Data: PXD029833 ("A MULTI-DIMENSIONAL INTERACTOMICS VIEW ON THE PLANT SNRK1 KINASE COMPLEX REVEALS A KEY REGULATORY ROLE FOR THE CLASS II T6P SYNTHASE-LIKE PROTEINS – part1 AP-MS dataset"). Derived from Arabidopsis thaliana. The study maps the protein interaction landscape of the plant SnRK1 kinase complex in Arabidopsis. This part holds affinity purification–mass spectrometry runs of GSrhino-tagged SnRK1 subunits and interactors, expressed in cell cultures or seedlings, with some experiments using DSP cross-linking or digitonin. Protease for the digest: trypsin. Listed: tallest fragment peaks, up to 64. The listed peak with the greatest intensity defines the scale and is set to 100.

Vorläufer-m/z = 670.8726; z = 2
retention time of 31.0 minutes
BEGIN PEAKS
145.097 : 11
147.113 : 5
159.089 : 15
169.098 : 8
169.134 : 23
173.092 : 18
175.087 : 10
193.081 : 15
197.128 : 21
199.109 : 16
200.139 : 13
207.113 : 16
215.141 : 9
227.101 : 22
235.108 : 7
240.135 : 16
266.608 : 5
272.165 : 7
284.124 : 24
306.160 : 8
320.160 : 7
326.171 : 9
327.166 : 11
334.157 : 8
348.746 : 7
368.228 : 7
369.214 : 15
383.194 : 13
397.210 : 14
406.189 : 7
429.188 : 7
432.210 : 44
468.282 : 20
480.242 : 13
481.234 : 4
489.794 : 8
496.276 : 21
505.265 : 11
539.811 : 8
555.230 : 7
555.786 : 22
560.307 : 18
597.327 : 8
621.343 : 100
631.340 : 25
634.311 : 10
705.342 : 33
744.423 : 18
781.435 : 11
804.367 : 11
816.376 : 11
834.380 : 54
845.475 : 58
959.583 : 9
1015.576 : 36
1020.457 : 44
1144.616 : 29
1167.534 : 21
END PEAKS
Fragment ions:
  193.081 y(2) +SS
  432.210 y(5) +PAA
  560.307 y(6) +K
  631.340 y(7) +A
  744.423 y(8) +L
  845.475 y(9) +T
  1015.576 y(11) +GL
  1144.616 y(12) +E
  621.343 y(13)++ +P
  197.128 b(2) +VP
  326.171 b(3) +E
  383.194 b(4) +G
  496.276 b(5) +L
  597.327 b(6) +T
  781.435 b(8) +LA
  169.134 a(2)
  468.282 a(5)
  169.098 int(PA)
  199.109 int(PE-CO)
  200.139 int(AK)
  215.141 int(LT)
  227.101 int(PE)
  240.135 int(PAA)
  284.124 int(PEG)
  327.166 int(PAAS)
  368.228 int(AKPA)
  397.210 int(PEGL)
Top hit: VPEGLTLAKPAASS
Est. probability: 0.99
Mods: none; Theoretical neutral mass: 1339.7347 Da; Share of listed intensity explained: 59%; Bonds covered: 10 of 13; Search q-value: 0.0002; From protein: ACHT2 (AXX17_At4g34050, A0A178USJ2); Protein positions: 222-235; Organism: Arabidopsis thaliana; Observed mass: 1339.731 Da; Residues whose order the peaks leave open: P10-A12